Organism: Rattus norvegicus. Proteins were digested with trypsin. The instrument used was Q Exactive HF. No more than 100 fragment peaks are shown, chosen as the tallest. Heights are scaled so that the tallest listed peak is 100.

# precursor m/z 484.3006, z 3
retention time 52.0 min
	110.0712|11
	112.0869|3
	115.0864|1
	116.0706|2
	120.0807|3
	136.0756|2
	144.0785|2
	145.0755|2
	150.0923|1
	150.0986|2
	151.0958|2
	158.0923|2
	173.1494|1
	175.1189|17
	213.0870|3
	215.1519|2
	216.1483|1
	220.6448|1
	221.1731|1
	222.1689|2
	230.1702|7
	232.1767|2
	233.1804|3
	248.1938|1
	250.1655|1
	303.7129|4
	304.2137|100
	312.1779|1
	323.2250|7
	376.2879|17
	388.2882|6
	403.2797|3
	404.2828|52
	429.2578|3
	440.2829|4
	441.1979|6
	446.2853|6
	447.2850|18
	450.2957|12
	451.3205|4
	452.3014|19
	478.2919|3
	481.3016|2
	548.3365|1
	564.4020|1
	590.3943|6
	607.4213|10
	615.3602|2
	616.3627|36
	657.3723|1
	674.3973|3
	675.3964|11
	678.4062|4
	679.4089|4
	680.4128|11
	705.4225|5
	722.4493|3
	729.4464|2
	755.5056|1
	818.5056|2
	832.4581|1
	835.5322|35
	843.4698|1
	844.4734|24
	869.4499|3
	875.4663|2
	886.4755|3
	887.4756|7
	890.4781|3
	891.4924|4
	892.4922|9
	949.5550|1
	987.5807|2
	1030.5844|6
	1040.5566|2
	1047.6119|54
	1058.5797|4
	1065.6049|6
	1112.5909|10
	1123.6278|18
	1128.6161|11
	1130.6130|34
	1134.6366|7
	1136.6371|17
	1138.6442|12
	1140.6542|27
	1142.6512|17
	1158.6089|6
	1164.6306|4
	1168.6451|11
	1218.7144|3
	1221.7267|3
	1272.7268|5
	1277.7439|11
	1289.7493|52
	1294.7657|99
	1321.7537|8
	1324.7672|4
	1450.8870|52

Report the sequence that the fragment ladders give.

The precursor's neutral mass is 1449.880 Da, given m/z 484.3006 and charge 3+.

Take water plus a proton (19.018) as the start and read the y series from the C-terminus:
y1 175.1189: +156.1011 = R
y2 607.4213: +432.3024 = K(+304.21)
y3 722.4493: +115.0280 = D
y4 835.5322: +113.0829 = L/I
y6 1047.6119: +212.0797 = a gap that could be D + P
Subtracting the last y ion from MH+: 403.28 = V with the terminal +304.21

The b series goes from the N-terminus, and its starting value is a proton (1.007):
b1 404.2828: +403.2755 = V with the terminal +304.21
b3 616.3627: +212.0799 = a gap that could be D + P
b4 729.4464: +113.0837 = L/I
b5 844.4734: +115.0270 = D
Difference between MH+ less water and the last b ion: 588.40 = a gap that could be K(+304.21) + R

Sequence with mass gaps: [+304.2071]-V[212.0799 Da]LDK[+304.2071]R. Read L as L or I.

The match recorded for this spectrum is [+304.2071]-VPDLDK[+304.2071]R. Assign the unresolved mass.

212.0799 Da is PD, whose residues add up to 212.080.
Whole peptide: calculated 1449.880 Da, measured 1449.880.

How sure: almost certain
Ion assignments:
* 175.1189 = y1
* 607.4213 = y2
* 304.2137 = y2^2
* 722.4493 = y3
* 835.5322 = y4
* 1047.6119 = y6
* 404.2828 = b1
* 616.3627 = b3
* 729.4464 = b4
* 844.4734 = b5
* 158.0923 = y1-NH3
* 590.3943 = y2-NH3
* 705.4225 = y3-NH3
* 818.5056 = y4-NH3
* 1030.5844 = y6-NH3
* 376.2879 = a1
* 478.2919 = precursor-H2O^3
* 1450.8870 = precursor
* 441.1979 = int PDLD
* 112.0869 = Imm-R-NH3